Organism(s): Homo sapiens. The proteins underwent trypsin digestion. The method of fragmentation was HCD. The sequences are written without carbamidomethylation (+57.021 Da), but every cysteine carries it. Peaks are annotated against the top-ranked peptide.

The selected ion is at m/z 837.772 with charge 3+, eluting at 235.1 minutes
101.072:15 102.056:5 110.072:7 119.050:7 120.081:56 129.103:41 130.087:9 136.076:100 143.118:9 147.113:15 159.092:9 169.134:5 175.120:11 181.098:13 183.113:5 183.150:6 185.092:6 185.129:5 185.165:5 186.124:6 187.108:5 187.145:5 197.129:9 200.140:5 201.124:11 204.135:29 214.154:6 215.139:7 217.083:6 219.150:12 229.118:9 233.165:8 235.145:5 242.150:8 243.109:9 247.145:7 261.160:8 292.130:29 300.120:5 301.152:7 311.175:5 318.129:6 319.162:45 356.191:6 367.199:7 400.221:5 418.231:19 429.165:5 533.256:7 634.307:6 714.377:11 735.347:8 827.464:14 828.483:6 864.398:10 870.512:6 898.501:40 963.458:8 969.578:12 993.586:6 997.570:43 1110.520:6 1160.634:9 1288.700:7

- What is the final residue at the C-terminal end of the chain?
  Residue: lysine (K).

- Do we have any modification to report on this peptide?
  The answer is yes: deamidation on N20.

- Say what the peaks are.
  147.113 is y1 +K; 204.135 is y2 +G; 319.162 is y3 +N[Deamidated]; 418.231 is y4 +V; 533.256 is y5 +D; 634.307 is y6 +T; 735.347 is y7 +T; 864.398 is y8 +E; 963.458 is y9 +V; 215.139 is b2 +TL; 714.377 is b6; 827.464 is b7 +I; 898.501 is b8 +A; 997.570 is b9 +V; 1160.634 is b10 +Y; 1288.700 is b11 +Q; 129.103 is y1-H2O; 130.087 is y1-NH3; 186.124 is y2-H2O; 187.108 is y2-NH3; 301.152 is y3-H2O; 400.221 is y4-H2O; 197.129 is b2-H2O; 187.145 is a2; 870.512 is a8; 969.578 is a9; 185.129 is internal IA; 201.124 is internal LD-CO; 214.154 is internal QL-CO; 217.083 is internal TD; 219.150 is internal FV-CO; 229.118 is internal LD; 233.165 is internal LF-CO; 242.150 is internal QL; 247.145 is internal FV; 261.160 is internal LF; 292.130 is internal YQ; 300.120 is internal TTD-H2O; 318.129 is internal TTD; 101.072 is Imm-Q; 102.056 is Imm-E; 120.081 is Imm-F; 136.076 is Imm-Y

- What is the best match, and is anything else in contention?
  TLDREVIAVYQLFVETTDVN[Deamidated]GK
Conf.: almost certain
Lower-ranked matches: none in contention

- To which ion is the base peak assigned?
  m/z 136.076 is due to Imm-Y, that is, the immonium ion of tyrosine.